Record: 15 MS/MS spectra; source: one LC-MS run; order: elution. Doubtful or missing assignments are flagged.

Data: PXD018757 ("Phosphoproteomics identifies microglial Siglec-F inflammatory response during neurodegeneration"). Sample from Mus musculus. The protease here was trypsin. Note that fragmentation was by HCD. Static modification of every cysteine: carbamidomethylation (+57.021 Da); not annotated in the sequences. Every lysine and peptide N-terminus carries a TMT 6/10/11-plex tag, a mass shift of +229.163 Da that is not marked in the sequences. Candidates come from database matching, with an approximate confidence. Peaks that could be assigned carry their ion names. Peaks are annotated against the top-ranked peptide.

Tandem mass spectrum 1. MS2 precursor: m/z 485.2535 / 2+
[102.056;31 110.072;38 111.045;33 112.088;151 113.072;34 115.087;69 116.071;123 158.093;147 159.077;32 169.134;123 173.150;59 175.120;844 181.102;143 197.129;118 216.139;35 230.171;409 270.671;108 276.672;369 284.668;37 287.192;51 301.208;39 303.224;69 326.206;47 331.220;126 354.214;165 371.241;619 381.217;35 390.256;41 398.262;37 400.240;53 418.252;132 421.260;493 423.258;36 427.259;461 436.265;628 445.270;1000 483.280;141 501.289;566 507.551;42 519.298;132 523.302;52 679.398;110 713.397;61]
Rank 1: unassigned

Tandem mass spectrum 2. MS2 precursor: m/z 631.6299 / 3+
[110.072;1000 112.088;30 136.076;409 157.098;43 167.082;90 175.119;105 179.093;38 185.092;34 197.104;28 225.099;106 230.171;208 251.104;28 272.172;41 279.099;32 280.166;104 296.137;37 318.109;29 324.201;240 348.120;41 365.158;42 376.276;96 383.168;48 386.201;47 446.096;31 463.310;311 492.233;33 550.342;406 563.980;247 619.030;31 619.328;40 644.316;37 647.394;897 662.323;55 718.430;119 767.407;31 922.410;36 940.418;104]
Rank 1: no confident match

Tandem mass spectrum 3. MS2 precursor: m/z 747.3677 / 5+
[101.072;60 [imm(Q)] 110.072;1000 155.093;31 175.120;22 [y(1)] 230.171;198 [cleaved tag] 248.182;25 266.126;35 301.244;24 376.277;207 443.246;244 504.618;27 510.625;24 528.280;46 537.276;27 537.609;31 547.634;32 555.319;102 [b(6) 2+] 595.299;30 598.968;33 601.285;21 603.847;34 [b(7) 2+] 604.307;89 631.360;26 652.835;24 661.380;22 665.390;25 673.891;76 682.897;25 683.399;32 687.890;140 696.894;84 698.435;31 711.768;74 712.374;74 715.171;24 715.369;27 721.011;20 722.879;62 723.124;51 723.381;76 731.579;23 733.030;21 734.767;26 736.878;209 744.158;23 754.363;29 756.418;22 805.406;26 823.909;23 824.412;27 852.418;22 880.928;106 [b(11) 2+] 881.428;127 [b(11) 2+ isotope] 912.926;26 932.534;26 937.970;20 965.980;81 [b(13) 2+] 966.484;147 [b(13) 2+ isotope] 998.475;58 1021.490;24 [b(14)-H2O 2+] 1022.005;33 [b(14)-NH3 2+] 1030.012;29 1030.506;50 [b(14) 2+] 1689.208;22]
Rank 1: GT[+79.9663]VGQKPT[+79.9663]CGRGLEGPWERPPPLDEPQR - unlikely

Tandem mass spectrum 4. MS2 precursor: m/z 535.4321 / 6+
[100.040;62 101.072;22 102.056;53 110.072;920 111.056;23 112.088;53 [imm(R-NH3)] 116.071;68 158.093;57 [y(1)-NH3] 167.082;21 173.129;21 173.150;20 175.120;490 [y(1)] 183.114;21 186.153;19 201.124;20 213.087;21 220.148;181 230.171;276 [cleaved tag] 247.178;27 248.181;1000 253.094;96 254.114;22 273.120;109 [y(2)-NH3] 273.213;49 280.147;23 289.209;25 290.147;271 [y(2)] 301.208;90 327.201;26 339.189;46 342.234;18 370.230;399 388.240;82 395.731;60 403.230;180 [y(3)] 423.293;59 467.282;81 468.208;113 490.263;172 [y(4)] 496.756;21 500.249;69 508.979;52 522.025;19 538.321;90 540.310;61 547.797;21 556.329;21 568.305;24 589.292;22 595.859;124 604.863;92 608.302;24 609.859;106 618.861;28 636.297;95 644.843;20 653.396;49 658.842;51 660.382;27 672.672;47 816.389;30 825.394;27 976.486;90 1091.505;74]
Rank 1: FYY[+79.9663]FLWGVSYSSGLFLLT[+79.9663]ALSLDR - unlikely / FYY[+79.9663]FLWGVSY[+79.9663]SSGLFLLTALSLDR - unlikely / FY[+79.9663]Y[+79.9663]FLWGVSYSSGLFLLTALSLDR - unlikely / FYY[+79.9663]FLWGVS[+79.9663]YSSGLFLLTALSLDR - unlikely
The fragments leave the site open.

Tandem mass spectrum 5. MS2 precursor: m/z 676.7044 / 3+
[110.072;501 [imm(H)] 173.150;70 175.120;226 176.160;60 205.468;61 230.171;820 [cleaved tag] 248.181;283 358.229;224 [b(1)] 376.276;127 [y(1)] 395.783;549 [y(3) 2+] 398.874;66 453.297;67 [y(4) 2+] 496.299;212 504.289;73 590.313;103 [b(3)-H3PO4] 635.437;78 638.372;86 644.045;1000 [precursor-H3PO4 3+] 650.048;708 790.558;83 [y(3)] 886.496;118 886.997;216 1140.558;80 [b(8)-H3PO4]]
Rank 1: QYS[+79.9663]QHGLDGKK - possible / QY[+79.9663]SQHGLDGKK - unlikely
The fragments leave the site open.

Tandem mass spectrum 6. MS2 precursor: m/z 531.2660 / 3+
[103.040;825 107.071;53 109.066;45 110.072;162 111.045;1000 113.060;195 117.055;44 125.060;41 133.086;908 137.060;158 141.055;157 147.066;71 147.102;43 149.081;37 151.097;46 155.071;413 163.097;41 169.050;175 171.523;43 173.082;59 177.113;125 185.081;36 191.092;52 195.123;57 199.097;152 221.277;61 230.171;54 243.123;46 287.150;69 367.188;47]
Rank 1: no peptide assigned

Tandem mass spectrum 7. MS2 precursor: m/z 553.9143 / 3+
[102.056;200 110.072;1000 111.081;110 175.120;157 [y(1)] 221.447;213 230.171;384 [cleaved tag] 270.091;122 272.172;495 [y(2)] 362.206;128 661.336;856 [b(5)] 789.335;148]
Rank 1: TGTGDIATCDS[+79.9663]PR - likely

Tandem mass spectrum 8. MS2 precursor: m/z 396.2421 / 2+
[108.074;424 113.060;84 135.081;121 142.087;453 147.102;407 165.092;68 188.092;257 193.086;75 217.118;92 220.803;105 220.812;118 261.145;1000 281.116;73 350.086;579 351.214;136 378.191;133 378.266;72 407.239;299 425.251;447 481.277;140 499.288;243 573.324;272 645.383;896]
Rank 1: none found

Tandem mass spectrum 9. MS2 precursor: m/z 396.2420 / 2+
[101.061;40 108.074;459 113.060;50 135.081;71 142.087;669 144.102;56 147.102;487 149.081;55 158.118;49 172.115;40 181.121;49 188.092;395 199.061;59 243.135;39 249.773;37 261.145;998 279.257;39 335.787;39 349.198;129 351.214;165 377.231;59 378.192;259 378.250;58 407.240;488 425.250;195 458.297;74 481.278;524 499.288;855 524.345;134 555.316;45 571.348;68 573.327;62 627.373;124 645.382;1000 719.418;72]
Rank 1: unknown

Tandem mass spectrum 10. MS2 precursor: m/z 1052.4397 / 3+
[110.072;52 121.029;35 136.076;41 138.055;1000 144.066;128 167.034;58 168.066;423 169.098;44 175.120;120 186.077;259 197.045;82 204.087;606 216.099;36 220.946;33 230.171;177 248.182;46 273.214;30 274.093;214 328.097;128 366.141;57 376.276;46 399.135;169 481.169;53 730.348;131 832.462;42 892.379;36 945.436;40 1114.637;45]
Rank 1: no reliable match

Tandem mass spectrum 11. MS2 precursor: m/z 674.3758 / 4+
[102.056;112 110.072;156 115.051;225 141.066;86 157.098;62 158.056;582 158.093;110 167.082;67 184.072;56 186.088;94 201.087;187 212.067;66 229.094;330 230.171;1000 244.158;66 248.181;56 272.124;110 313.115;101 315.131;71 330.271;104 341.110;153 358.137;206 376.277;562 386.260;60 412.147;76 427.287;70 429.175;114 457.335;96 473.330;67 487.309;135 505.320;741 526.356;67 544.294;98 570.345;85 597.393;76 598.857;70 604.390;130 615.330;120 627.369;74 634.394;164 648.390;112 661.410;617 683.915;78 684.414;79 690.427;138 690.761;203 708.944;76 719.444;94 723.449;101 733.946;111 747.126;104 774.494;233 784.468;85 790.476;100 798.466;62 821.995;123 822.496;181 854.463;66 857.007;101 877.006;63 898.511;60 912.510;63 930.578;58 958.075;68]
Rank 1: no reliable match

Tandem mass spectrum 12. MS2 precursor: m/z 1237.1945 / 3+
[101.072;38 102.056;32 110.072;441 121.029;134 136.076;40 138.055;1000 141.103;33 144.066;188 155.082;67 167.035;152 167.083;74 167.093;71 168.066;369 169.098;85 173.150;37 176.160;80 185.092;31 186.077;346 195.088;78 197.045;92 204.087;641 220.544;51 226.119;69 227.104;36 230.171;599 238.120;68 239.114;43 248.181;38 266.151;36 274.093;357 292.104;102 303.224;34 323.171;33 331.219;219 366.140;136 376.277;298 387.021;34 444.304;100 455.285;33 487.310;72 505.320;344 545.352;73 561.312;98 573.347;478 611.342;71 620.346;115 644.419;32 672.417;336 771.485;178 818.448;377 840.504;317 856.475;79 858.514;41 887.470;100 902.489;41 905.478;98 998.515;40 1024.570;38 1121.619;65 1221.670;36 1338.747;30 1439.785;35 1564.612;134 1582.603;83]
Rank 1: no peptide assigned

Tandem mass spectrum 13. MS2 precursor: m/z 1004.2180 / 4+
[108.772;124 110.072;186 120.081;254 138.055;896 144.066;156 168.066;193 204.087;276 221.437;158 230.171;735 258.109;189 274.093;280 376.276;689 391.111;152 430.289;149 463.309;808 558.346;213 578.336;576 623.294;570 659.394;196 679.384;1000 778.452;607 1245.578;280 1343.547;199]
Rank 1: unassigned

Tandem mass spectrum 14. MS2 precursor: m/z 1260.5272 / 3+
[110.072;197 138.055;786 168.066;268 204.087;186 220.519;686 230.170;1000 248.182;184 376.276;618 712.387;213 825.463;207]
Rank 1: unidentified

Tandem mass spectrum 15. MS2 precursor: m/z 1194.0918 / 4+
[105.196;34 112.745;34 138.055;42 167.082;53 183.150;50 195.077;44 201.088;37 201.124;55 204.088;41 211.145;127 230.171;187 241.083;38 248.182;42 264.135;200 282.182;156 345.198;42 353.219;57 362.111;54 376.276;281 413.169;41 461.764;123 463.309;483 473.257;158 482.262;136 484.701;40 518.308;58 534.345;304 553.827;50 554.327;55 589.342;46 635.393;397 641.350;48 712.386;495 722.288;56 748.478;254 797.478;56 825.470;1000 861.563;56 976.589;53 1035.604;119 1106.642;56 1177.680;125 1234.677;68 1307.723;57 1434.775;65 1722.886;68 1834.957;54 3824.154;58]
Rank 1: unidentified